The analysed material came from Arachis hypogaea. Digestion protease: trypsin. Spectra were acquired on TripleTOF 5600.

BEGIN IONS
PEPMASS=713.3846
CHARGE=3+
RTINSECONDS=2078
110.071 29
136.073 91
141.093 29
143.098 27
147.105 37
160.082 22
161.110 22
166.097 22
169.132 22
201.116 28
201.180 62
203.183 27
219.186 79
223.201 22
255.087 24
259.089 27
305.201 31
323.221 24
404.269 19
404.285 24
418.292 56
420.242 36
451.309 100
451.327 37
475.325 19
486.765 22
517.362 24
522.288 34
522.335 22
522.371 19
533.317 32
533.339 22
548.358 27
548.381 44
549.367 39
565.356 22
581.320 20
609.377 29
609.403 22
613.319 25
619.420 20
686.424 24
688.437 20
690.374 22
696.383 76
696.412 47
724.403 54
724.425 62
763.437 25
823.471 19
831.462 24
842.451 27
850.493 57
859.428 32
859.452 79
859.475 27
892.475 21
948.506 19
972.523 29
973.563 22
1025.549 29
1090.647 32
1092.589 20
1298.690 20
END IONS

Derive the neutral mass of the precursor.
2137.132 Da, found by subtracting 1.00728 from the m/z and multiplying the difference by 3.

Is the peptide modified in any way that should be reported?
Yes - an iTRAQ 8-plex tag on the N-terminus and an iTRAQ 8-plex tag on K14.

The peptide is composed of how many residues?
Residue count: 14.

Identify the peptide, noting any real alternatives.
[iTRAQ8plex]-DIYYIAADSVNSAK[iTRAQ8plex]
Certainty: almost certain

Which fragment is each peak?
136.073 is imm. Y, 305.201 is y3++, 420.242 is b1, 451.327 is y1, 533.317 is b2, 609.377 is y3, 696.383 is b3, 859.452 is b4, 972.523 is b5, 1025.549 is b6-H2O

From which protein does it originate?
Uncharacterized protein (Ahy_B07g088881, A0A444YFP3), residues 547 to 560; number of other genes with the same peptide: 5.